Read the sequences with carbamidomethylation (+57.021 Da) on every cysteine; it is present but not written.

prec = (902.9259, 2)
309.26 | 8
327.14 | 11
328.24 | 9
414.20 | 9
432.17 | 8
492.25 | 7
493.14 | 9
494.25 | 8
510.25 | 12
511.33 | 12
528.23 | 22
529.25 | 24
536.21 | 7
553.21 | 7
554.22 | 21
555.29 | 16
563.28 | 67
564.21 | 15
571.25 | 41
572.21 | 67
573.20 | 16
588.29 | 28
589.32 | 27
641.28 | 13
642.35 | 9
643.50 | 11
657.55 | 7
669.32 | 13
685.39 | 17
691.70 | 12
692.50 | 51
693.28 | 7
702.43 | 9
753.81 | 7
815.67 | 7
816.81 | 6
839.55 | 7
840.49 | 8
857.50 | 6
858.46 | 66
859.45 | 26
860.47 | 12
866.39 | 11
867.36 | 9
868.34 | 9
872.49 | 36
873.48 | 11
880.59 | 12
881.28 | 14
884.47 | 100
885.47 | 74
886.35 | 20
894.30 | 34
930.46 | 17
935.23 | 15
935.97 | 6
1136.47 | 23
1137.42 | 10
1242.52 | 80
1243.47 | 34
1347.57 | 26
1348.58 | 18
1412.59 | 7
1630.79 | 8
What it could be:
  ATREPNPNSCDAVFAR: 0.99
Molecular formula: C74H117N25O26S | Calculated mass: 1803.8322 Da | Error: +2.8 ppm | Bonds covered: 7 of 15
Explained peaks: 1242.52 b(11), 563.28 y(5), 858.46 y(15)-H2O(2+), 894.30 p-H2O(2+), 1243.47 b(11) M+1, 1347.57 y(12), 1136.47 y(10), 1348.58 y(12) M+1, 555.29 b(5), 564.21 y(5) M+1, 669.32 b(6), 641.28 a(6), 1137.42 y(10) M+1, 1630.79 b(15), 657.55 b(12)(2+), 1412.59 b(13), 492.25 y(4)

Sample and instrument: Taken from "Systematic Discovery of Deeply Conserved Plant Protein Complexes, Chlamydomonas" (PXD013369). The sample analysed here came from Chlamydomonas reinhardtii. Sample conditions: run type: fraction series; strain: UTEX 2337 (cell wall-less); material: whole cells; extract: nuclear extract (CelLytic PN kit); method: size exclusion fractionation (BioSep-SEC-s4000), Orbitrap Fusion; fraction: 14. Enzyme used for proteolysis: trypsin. Fragment m/z values are accurate only to about 0.5.